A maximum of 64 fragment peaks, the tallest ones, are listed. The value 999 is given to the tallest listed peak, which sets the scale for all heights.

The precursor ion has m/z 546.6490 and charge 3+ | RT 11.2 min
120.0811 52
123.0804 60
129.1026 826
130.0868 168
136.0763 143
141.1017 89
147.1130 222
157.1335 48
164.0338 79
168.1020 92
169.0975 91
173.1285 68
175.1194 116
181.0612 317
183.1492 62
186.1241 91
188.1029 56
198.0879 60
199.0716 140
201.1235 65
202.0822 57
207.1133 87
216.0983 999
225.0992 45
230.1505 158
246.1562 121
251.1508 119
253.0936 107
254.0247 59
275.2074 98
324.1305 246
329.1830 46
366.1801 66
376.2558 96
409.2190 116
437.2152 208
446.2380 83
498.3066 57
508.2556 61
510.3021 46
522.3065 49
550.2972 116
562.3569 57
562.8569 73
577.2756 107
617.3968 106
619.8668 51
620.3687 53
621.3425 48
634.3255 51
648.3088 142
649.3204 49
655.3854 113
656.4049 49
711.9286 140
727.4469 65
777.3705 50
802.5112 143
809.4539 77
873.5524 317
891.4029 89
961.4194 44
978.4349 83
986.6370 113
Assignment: SQIADHLAGKAGITKK
Match confidence: very high
Competing matches: none close
Chemical formula: C71H124N22O22
Share of listed intensity explained: 56%
Bonds covered: 11 of 15
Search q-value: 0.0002
Source protein: Viral histone-like protein (hupB, A0A0K2GIF8)
Protein positions: 8-23
Organism: Nitrospira moscoviensis
What each peak is: y1-H2O at 129.1026, y1-NH3 at 130.0868, y1 at 147.1130, a2 at 188.1029, b2-H2O at 198.0879, b2-NH3 at 199.0716, b2 at 216.0983, y2 at 275.2074, internal ADH at 324.1305, b3 at 329.1830, internal DHL at 366.1801, y3 at 376.2558, internal IADH at 437.2152, y11^2 at 562.3569, y11^2 iso1 at 562.8569, y6 at 617.3968, y12^2 at 619.8668, y12^2 iso1 at 620.3687, y13^2 at 655.3854, y14^2 at 711.9286, y8 at 802.5112, y9 at 873.5524, y10 at 986.6370

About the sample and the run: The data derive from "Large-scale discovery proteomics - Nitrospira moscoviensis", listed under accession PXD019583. The sample was obtained from Nitrospira moscoviensis. Sample conditions: strain: M-1; genome: NZ_CP011801.1; material: cells; medium: NOB mineral salts medium with nitrite; setting: membrane bioreactor, steady state; extract: membrane protein fraction (DDM solubilised). Proteolysis: trypsin. Instrument of acquisition: Q Exactive.